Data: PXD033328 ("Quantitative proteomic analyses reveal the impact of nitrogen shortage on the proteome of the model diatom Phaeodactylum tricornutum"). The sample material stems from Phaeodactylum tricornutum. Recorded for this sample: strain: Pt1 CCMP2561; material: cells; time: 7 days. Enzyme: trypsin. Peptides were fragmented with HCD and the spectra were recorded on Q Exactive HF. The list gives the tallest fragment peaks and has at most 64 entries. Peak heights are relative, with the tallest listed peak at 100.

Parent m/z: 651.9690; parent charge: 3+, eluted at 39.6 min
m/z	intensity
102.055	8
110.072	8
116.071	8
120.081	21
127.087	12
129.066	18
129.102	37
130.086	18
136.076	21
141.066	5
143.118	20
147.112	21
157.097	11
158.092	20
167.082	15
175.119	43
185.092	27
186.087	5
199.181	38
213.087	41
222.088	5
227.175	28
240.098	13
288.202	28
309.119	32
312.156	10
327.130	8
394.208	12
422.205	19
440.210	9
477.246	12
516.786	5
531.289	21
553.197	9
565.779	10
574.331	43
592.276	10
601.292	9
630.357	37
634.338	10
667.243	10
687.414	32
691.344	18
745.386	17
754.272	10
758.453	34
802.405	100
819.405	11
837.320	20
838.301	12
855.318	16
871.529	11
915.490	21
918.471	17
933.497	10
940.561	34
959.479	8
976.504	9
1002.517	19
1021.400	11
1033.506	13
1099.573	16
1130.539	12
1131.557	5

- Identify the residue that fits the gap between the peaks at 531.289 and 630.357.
  Subtraction gives 99.068, which matches the residue mass of valine (V) (99.068).

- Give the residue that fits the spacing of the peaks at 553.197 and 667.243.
  For a gap of 114.046, the match is asparagine (N), with residue mass 114.043.

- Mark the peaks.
  imm. E	102.055
imm. H	110.072
a2	158.092
y1	175.119
b2	186.087
y2	288.202
y4	531.289
b5	553.197
y5	630.357
b6	667.243
y6	745.386
b7	754.272
y7	802.405
b8-H2O	837.320
b8-NH3	838.301
b8	855.318
y8	915.490
y9	1002.517
b10-H2O	1021.400
y10	1099.573

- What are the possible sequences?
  {"NADDHNSTPSIGDVNELR": 0.99}
Probable second peptide in the scan: AVPDVQVDC[Carbamidomethyl]GLK/2 at m/z 650.83, with y1 147.112, y4 477.246, y5 592.276, y6 691.344, y7 819.405, y8 918.471